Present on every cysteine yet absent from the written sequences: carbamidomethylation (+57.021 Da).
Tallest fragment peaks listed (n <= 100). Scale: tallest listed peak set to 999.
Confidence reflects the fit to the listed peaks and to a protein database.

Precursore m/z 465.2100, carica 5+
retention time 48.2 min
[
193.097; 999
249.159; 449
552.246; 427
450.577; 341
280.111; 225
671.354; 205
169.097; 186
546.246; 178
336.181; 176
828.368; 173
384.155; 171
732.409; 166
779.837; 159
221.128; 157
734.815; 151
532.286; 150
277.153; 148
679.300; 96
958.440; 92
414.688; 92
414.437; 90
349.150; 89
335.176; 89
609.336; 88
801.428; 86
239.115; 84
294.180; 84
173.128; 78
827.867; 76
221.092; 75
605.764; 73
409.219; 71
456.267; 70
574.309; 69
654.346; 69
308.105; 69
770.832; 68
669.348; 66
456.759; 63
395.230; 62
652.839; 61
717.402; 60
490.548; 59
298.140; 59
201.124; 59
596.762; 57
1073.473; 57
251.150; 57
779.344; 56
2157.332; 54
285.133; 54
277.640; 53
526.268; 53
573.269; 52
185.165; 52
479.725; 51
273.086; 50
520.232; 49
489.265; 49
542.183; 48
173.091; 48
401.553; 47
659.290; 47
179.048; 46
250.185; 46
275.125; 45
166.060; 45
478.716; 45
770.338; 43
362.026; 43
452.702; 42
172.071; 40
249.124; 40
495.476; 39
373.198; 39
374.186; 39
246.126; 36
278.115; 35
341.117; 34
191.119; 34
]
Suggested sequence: GYYLGNPAEFHDSSDHHTFK (confidence 0.99)
Modified residues: none; Formula: C105H140N28O33; Error: -0.1 ppm; Intensity explained: 38%; Source protein: Reticulocalbin-1 (RCN1, Q15293); Residues: 146-165
Assignments:
294.180  y2
395.230  y3
532.286  y4
669.348  y5
335.176  y5++
958.440  y8
479.725  y8++
1073.473  y9
605.764  y10++
679.300  y11++
779.344  y13++
827.867  y14++
552.246  y14+++
221.092  b2
384.155  b3
277.153  y2-NH3
596.762  y10-H2O++
734.815  y12-H2O++
770.338  y13-H2O++
770.832  y13-NH3++
193.097  a2
298.140  PAE internal

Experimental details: Sample: Homo sapiens. Recorded for this sample: strain: HCA2-hTert; material: primary fibroblasts; genotype: ATG7 knockout; treatment: heavy SILAC labeling (13C6 Arg, 13C6 Lys); time: 2 days of labeling; medium: SILAC MEM with 15% dialyzed FBS; setting: confluent quiescent culture. The peptide ions were fragmented by HCD.